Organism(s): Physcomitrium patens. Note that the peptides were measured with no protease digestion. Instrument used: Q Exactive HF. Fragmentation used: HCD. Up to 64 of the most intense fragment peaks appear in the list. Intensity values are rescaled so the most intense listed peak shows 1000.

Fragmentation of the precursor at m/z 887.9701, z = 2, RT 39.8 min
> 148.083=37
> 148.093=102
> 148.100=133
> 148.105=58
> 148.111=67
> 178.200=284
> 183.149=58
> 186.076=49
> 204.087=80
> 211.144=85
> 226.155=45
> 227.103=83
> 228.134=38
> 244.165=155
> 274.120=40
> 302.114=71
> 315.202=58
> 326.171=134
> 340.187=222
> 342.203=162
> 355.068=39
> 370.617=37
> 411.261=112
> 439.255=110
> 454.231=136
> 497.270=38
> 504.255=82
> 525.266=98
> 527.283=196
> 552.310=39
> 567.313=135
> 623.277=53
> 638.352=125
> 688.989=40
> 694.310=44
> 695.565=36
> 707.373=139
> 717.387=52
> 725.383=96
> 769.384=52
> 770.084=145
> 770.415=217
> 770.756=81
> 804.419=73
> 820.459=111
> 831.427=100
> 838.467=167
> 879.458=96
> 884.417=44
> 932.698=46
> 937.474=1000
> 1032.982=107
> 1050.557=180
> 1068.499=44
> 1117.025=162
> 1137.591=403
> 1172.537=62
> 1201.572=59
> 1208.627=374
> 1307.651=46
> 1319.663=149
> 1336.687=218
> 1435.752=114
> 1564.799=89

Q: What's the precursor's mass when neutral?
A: (m/z − 1.00728) × 2 = 1773.926 Da.

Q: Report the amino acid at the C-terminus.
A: Lysine, written K.

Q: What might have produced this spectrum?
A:
#1 LPEVQASLPANQPDAPK | 0.99

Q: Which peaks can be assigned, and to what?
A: y9 at 937.474; y11 at 1137.591; y12 at 1208.627; b3 at 340.187; y13 at 1336.687; y5 at 527.283; y10 at 1050.557; b8 at 838.467; y2 at 244.165; y13-NH3 at 1319.663; b7-H2O at 707.373; internal-PEVQ at 454.231; b5 at 567.313; internal-PEV at 326.171; b6 at 638.352; y14 at 1435.752; a4 at 411.261; b8-H2O at 820.459; b4 at 439.255; y16²⁺ at 831.427; internal-PEVQA at 525.266; precursor-NH3²⁺ at 879.458; b7 at 725.383; y15 at 1564.799; b2 at 211.144; internal-PE at 227.103; y3 at 315.202; a2 at 183.149; internal-PANQPD at 623.277; y7 at 769.384; y2-H2O at 226.155; internal-VQ at 228.134

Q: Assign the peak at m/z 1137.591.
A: m/z 1137.591 is assigned as y11, that is, the last 11 residues (SLPANQPDAPK), charge 1+.

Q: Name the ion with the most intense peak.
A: That's y9 at m/z 937.474, in other words the last 9 residues (PANQPDAPK), charge 1+.

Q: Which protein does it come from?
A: Glutathione S-transferase zeta 1 (GSTZ1, A9TX47), residues 209 to 225.

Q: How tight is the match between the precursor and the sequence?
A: Against the calculated m/z of 887.9703, the error is -0.3 ppm.